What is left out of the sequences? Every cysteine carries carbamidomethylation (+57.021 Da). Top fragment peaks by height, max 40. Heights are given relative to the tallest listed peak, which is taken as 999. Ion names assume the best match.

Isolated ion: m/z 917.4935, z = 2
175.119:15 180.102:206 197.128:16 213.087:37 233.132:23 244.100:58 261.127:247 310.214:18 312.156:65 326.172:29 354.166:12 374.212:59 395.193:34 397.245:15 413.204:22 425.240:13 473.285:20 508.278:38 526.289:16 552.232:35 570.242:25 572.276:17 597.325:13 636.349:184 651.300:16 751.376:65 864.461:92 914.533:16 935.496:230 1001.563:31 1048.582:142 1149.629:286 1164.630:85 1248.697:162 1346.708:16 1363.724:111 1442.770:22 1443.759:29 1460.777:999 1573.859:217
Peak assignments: [(175.119, "y1+"), (197.128, "b2-CH4SO+"), (213.087, "internal PD"), (233.132, "a2+"), (261.127, "b2+"), (310.214, "b3-CH4SO+"), (312.156, "internal PDV"), (326.172, "internal LPD"), (374.212, "b3+"), (413.204, "internal PDVT"), (425.240, "internal LPDV"), (473.285, "y4+"), (526.289, "internal PDVTI"), (597.325, "internal PDVTIA"), (636.349, "y5+"), (751.376, "y6+"), (864.461, "y7+"), (935.496, "y8+"), (1048.582, "y9+"), (1149.629, "y10+"), (1248.697, "y11+"), (1346.708, "y12-NH3+"), (1363.724, "y12+"), (1442.770, "y13-H2O+"), (1443.759, "y13-NH3+"), (1460.777, "y13+"), (1573.859, "y14+")]
Sequences that fit:
#1 IM[Oxidation]LPDVTIALDYALNR, 0.99
Elemental formula: C82H136N20O25S
Error: +1.0 ppm
Intensity explained: 84%
Bonds covered: 12 of 15
Source protein: Adenylosuccinate lyase (purB, Q99SX9)
Precursor neutral mass: 1832.972 Da
Residues the ladder does not order: I1-M2, A13-N15

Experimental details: Sample species: Staphylococcus aureus. The sample was digested using trypsin. Which instrument? Orbitrap Fusion Lumos.